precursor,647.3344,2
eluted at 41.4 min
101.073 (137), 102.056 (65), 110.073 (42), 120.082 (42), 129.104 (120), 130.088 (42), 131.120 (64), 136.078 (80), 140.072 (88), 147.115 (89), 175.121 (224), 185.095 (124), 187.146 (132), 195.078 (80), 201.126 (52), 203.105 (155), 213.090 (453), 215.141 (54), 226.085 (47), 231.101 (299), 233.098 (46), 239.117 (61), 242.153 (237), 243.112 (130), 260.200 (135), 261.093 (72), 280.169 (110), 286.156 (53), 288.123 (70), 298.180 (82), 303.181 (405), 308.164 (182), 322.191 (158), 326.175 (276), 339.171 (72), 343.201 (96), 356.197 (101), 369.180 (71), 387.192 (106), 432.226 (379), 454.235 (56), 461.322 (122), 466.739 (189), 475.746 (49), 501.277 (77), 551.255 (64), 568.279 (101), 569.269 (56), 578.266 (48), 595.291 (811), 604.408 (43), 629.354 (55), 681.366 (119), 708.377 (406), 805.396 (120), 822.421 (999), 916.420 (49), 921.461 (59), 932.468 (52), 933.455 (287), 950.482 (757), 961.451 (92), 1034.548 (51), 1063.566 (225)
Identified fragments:
175.121	y1
303.181	y2
432.226	y3
595.291	y4
708.377	y5
822.421	y6
950.482	y7
475.746	y7++
1063.566	y8
231.101	b2
286.156	y2-NH3
578.266	y4-NH3
805.396	y6-NH3
932.468	y7-H2O
933.455	y7-NH3
466.739	y7-H2O++
213.090	b2-H2O
326.175	b3-H2O
454.235	b4-H2O
568.279	b5-H2O
569.269	b5-NH3
681.366	b6-H2O
102.056	a1
203.105	a2
187.146	internal TI-CO
215.141	internal TI
242.153	internal IQ
243.112	internal QN
343.201	internal TIQ
356.197	internal IQN
101.073	Imm-Q
136.078	Imm-Y
Potential peptides:
  ETIQNLYEQR (very high, 99%)
Calculated mass: 1292.6361 Da; Cleavages seen: 8 of 9; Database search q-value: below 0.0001; Measured neutral mass: 1292.654 Da; Residues the ladder does not order: E1-T2

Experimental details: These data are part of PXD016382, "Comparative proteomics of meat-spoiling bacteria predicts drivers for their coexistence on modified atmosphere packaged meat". The sample: material: bacterial cells; medium: meat simulation medium; time: exponential growth phase. For digestion, trypsin was used. Instrument: Q Exactive HF-X, HCD.